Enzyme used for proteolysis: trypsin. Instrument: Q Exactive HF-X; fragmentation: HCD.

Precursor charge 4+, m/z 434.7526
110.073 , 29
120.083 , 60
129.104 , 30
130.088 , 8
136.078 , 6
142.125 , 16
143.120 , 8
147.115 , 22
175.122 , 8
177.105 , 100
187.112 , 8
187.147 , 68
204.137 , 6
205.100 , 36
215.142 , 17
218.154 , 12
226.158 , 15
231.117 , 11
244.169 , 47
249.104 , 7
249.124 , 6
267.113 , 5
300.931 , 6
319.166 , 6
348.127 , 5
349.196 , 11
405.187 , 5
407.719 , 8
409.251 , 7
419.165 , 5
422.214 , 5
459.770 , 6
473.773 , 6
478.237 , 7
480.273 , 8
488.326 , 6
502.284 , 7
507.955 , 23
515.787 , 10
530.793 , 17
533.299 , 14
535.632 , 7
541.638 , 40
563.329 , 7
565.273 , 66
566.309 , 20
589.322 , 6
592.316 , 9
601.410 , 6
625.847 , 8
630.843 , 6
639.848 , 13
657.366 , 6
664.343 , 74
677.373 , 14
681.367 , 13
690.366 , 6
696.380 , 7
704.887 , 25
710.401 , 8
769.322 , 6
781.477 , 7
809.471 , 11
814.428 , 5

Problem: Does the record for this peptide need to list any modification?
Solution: No, none to report.

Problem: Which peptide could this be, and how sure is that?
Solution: ITINRPQVHNAFTPK (99%)

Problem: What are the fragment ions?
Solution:
147.115	y_1
244.169	y_2
563.329	y_5
677.373	y_6
814.428	y_7
407.719	y_7++
704.887	y_12++
507.955	y_13+++
541.638	y_14+++
215.142	b_2
129.104	y_1-H2O
130.088	y_1-NH3
226.158	y_2-H2O
187.147	a_2
110.073	H immonium
120.083	F immonium

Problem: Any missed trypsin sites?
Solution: No missed sites.

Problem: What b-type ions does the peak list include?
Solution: b2.